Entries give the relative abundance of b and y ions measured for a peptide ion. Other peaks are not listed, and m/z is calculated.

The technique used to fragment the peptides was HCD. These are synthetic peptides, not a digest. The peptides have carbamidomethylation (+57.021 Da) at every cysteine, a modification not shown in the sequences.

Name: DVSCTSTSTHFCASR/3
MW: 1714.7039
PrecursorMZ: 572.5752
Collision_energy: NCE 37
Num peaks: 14
175.119 31 y1
215.103 46 b2
389.177 28 y6(2+)
493.219 53 y4
533.740 20 y9(2+)
577.256 32 y10(2+)
627.780 51 y11(2+)
640.287 100 y5
777.346 66 y6
878.394 24 y7
965.426 72 y8
1066.474 32 y9
1153.505 49 y10
1254.553 45 y11

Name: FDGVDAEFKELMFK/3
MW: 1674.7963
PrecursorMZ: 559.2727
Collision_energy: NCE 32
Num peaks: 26
147.113 42 y1
263.103 51 b2
294.181 54 y2
320.124 18 b3
398.225 3 y6(2+)
419.193 1 b4
425.222 20 y3
471.760 15 y7(2+)
534.219 2 b5
536.281 7 y8(2+)
538.306 19 y4
571.799 37 y9(2+)
629.313 75 y10(2+)
667.348 29 y5
678.847 16 y11(2+)
707.358 100 y12(2+)
734.299 3 b7
764.871 71 y13(2+)
795.443 24 y6
942.512 37 y7
1009.463 1 b9
1071.554 24 y8
1138.505 1 b10
1142.591 14 y9
1257.618 28 y10
1382.630 1 b12

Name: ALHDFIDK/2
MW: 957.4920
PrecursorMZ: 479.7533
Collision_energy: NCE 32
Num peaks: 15
147.113 24 y1
185.128 6 b2
262.140 26 y2
322.187 16 b3
375.224 5 y3
387.693 100 y6(2+)
437.214 11 b4
444.235 15 y7(2+)
522.292 14 y4
584.283 16 b5
637.319 31 y5
697.367 5 b6
774.378 34 y6
812.394 6 b7
887.462 1 y7

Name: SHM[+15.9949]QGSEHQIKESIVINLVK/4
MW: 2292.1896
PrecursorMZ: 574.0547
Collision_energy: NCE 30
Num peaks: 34
147.113 47 y1
225.098 67 b2
246.181 16 y2
293.700 5 y5(2+)
343.234 10 y6(2+)
359.265 9 y3
372.134 10 b3
399.776 3 y7(2+)
455.677 12 b8(2+)
470.214 15 b12(3+)
473.308 35 y4
499.225 21 b13(3+)
507.643 5 y13(3+)
519.707 26 b9(2+)
536.919 19 b14(3+)
569.942 8 b15(3+)
571.861 5 y10(2+)
576.249 28 b10(2+)
586.392 92 y5
607.637 7 b16(3+)
640.296 23 b11(2+)
645.651 23 b17(3+)
683.346 12 b18(3+)
685.461 100 y6
690.373 27 y18(3+)
704.817 12 b12(2+)
748.333 18 b13(2+)
760.962 6 y13(2+)
798.545 8 y7
804.875 17 b14(2+)
854.410 16 b15(2+)
885.577 10 y8
897.510 9 y16(2+)
967.973 12 b17(2+)

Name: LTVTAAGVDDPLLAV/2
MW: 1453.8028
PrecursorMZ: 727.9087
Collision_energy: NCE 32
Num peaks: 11
118.086 35 y1
189.123 100 y2
215.139 31 b2
415.255 18 b4
486.292 20 b5
512.344 16 y5
557.329 28 b6
713.419 18 b8
943.473 98 b10
1040.526 20 b11
1153.610 56 b12

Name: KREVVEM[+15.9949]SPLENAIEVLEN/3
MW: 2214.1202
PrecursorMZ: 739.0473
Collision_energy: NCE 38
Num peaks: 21
133.061 42 y1
262.103 7 y2
285.203 2 b2
375.187 3 y3
414.246 3 b3
444.734 2 b7(2+)
488.250 4 b8(2+)
513.314 6 b4
536.776 5 b9(2+)
593.318 20 b10(2+)
612.383 11 b5
657.840 32 b11(2+)
714.861 52 b12(2+)
750.380 100 b13(2+)
806.922 22 b14(2+)
871.443 27 b15(2+)
888.461 7 b7
920.977 4 b16(2+)
975.493 7 b8
1185.630 4 b10
1314.672 4 b11

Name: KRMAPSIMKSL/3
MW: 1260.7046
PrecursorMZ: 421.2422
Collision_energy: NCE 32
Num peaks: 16
132.102 81 y1
219.134 25 y2
244.144 10 b4(2+)
292.671 48 b5(2+)
336.187 28 b6(2+)
347.229 67 y3
388.223 24 y7(2+)
416.244 11 b3
478.269 86 y4
487.281 100 b4
565.812 21 b10(2+)
591.353 15 y5
671.366 48 b6
678.385 44 y6
784.450 35 b7
915.490 30 b8